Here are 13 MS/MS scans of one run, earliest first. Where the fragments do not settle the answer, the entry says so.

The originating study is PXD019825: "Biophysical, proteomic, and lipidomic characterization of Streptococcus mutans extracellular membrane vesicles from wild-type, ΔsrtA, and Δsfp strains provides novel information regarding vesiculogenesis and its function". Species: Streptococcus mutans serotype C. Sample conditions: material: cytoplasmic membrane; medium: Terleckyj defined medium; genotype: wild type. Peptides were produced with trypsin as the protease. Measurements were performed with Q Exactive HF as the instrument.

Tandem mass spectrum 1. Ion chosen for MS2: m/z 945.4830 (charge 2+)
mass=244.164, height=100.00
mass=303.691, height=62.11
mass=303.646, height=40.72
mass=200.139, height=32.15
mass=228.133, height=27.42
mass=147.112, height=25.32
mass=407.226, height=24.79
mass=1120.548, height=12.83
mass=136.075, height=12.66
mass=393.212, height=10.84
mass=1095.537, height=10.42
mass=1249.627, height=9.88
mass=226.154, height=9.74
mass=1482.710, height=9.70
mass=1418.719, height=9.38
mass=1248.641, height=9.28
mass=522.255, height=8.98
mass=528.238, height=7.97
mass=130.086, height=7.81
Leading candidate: unassigned

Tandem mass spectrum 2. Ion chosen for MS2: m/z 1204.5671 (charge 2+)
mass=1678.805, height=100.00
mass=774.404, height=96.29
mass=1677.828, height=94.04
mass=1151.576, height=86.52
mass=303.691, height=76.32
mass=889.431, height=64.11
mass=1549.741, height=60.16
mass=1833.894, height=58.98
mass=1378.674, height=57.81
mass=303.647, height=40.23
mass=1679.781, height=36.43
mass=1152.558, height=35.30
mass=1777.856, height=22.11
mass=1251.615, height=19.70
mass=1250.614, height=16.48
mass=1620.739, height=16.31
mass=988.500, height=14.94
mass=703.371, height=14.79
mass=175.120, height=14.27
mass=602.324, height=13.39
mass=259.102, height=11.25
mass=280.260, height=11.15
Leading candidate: no reliable match
Part of the spectrum fits: SGNPSMGVGAGNGAVYVDATANLER (2+, m/z 1204.07): y1 175.120, b3 259.102, y5 602.324, y6 703.371, y9 988.500, y10 1151.576, y17 1677.828

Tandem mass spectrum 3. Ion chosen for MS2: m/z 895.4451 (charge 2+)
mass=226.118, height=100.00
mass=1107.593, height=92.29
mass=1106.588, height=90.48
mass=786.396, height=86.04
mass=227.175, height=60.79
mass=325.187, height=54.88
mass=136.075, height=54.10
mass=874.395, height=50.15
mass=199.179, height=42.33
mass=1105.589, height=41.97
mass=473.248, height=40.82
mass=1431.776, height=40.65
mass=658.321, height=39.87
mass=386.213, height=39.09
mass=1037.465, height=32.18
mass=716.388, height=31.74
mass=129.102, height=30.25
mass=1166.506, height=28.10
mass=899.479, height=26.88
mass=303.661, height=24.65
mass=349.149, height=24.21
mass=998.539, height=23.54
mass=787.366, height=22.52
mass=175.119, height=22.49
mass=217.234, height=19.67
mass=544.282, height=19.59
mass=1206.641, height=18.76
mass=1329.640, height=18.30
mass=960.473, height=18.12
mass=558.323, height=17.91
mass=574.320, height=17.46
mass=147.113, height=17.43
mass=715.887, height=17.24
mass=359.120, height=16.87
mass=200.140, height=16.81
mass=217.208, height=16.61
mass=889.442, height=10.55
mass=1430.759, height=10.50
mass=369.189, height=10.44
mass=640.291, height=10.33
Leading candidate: no reliable match

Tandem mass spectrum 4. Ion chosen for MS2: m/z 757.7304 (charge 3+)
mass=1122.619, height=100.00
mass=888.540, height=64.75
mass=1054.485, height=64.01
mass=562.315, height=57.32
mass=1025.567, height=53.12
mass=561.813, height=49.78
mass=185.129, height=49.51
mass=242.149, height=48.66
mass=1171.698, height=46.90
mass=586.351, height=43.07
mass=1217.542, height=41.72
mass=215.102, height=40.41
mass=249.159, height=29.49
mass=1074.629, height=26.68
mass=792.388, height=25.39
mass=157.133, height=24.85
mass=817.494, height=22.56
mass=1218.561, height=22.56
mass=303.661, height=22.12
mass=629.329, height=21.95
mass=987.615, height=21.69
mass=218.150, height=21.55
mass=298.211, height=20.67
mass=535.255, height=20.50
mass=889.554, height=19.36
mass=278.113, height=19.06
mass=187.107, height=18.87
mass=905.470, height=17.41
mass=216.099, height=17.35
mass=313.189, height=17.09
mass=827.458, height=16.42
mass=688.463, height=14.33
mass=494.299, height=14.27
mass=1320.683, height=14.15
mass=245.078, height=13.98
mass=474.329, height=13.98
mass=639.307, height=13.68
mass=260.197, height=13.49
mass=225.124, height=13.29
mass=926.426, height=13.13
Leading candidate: not identified

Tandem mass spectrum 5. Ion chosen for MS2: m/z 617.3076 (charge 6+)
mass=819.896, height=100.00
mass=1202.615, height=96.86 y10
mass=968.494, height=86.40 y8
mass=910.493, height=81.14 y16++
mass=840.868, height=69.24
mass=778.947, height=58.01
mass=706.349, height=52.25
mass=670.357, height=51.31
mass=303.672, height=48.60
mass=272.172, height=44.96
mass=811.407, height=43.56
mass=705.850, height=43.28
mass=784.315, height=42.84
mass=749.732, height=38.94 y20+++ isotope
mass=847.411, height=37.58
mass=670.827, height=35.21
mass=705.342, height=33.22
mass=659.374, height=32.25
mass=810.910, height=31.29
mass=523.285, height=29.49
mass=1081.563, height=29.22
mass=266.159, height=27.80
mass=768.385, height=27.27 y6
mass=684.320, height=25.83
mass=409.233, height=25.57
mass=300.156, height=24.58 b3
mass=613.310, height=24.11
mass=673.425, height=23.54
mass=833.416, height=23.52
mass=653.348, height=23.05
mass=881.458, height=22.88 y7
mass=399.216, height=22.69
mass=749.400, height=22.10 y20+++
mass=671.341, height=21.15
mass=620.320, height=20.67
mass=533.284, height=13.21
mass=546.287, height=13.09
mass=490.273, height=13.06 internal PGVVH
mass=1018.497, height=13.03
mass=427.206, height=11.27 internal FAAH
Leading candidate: ADLYENFTDVDGIFAAHPGVVHKPHSISELTYR
Estimated confidence: toss-up
Next best: none

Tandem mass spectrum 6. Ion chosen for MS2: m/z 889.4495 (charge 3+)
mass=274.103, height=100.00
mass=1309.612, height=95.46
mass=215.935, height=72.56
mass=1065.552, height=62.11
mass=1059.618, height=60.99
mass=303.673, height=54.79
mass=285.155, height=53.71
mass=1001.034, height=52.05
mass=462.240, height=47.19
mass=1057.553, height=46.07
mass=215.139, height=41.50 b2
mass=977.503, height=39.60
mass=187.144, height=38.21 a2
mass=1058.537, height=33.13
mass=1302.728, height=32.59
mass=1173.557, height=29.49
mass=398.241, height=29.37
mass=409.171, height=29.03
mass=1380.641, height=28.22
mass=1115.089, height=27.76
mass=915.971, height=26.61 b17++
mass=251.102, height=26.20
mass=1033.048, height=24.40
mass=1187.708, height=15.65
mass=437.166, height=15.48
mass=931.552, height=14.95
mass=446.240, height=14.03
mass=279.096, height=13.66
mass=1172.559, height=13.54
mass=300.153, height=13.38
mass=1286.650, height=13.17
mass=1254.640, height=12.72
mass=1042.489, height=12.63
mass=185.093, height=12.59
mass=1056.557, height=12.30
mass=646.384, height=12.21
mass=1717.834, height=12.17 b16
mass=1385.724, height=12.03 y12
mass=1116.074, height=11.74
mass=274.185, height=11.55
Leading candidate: LTPINDADIEQAHIDAINFAIEDK
Estimated confidence: toss-up
Next best: none

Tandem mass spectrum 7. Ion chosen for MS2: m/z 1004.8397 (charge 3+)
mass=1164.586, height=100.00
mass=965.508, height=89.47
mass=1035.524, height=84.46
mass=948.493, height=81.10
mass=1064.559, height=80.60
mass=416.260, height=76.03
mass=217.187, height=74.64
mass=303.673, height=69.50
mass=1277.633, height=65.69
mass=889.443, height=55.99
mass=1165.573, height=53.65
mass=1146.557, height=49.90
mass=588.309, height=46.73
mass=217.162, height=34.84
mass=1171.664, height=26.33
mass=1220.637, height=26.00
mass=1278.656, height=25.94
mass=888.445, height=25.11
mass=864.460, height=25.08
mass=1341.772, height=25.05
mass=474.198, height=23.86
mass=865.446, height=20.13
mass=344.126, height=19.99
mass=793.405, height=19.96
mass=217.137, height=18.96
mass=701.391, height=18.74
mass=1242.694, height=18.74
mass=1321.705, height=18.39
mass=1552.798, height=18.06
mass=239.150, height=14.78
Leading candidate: not identified

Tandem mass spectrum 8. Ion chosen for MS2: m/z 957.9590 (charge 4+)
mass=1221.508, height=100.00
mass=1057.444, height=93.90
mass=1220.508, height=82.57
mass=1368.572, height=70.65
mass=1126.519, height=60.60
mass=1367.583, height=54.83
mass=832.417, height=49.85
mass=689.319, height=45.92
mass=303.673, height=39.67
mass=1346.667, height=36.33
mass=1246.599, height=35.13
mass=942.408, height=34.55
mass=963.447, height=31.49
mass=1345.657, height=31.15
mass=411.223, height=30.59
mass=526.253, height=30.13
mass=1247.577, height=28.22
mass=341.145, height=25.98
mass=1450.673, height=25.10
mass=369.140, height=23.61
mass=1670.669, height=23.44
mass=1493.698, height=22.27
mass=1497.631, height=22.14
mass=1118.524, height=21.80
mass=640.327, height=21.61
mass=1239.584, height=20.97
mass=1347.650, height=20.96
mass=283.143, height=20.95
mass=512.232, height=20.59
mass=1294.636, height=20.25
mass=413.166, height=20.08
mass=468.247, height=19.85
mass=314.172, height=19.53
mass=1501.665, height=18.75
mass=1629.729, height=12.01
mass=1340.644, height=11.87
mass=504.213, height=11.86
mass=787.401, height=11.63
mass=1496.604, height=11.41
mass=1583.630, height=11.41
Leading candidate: unknown

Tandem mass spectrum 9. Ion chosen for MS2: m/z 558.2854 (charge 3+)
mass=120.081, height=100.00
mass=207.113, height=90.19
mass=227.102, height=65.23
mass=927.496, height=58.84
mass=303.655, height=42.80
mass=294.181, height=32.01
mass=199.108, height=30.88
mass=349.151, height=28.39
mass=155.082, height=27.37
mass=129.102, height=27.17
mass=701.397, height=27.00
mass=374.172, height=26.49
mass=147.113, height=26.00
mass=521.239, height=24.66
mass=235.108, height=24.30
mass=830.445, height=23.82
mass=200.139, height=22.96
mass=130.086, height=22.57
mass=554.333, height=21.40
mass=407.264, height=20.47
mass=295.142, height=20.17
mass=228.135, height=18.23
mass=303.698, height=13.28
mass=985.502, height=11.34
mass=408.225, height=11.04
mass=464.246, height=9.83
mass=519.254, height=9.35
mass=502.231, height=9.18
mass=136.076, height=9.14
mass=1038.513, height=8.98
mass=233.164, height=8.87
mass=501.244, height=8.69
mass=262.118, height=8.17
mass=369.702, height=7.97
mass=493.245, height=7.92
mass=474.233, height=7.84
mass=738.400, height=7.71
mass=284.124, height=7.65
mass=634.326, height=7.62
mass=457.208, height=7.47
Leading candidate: none found
Part of the spectrum fits: SFNLGPEPEFFLFK (3+, m/z 557.95): y1 147.113, b2 235.108, y2 294.181, b3 349.151, y3 407.264, b5 519.254, y4 554.333, y5 701.397, y6 830.445, y7 927.496

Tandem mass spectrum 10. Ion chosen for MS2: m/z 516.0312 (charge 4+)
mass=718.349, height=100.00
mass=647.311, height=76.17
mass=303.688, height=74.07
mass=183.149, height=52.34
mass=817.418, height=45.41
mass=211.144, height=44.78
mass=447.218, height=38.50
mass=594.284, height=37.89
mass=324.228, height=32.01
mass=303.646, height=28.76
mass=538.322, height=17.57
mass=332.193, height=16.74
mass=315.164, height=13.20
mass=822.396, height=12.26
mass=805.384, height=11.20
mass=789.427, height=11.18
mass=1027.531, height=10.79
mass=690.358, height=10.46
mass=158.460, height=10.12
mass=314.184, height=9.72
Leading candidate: no confident match

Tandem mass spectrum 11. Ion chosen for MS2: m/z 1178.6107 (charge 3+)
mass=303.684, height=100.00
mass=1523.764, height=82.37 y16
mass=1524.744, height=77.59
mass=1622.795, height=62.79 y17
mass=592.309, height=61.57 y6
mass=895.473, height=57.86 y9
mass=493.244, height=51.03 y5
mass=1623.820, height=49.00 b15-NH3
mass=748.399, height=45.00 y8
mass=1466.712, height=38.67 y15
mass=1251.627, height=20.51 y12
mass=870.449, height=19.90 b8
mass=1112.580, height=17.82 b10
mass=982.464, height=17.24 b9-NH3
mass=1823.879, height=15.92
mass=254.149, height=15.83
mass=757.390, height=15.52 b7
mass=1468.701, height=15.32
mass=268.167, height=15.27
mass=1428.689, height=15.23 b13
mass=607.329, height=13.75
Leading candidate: INTKDGQIELSNDVIATVVGGSANEIFGVVGMASK
Estimated confidence: very likely
Next best: none
Theoretical neutral mass: 3532.8083 Da
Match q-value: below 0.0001
Organism: Streptococcus mutans

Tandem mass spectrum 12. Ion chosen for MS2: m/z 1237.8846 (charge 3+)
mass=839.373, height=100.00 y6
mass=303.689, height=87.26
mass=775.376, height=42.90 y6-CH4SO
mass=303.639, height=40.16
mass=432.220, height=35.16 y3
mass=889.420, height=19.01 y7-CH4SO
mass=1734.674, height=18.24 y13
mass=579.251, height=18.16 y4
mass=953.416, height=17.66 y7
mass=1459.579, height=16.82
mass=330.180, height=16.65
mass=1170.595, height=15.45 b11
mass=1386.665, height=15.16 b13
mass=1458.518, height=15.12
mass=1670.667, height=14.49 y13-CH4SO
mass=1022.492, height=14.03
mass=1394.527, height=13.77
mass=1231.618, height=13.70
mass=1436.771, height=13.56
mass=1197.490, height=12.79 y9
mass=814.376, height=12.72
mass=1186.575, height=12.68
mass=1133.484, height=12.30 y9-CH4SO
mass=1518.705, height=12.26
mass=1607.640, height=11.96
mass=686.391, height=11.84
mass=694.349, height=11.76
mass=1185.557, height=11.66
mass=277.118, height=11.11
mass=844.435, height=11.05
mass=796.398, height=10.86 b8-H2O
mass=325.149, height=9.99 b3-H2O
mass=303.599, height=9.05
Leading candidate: EVNAESALKEVTDMFVTLFENM(+15.99)EDNPYM(+15.99)QER
Estimated confidence: very likely
Next best: none
Theoretical neutral mass: 3710.6426 Da
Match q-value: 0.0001
Organism: Streptococcus mutans

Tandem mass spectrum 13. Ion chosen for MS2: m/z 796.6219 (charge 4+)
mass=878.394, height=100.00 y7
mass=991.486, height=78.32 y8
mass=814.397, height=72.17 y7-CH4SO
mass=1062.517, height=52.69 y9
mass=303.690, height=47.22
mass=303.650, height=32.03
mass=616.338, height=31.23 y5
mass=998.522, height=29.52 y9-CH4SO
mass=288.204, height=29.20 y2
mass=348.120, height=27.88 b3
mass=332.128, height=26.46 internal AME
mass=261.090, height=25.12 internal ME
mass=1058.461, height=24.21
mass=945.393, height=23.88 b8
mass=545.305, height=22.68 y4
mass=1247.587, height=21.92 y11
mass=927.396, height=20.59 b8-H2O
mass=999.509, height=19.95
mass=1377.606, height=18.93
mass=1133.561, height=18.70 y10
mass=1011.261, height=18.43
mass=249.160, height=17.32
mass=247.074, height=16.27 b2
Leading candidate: MDTYSLYAIYAAMEAIENAALDM(+15.99)AQEIR
Estimated confidence: very likely
Next best: none
Theoretical neutral mass: 3182.4610 Da
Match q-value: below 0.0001
Organism: Streptococcus mutans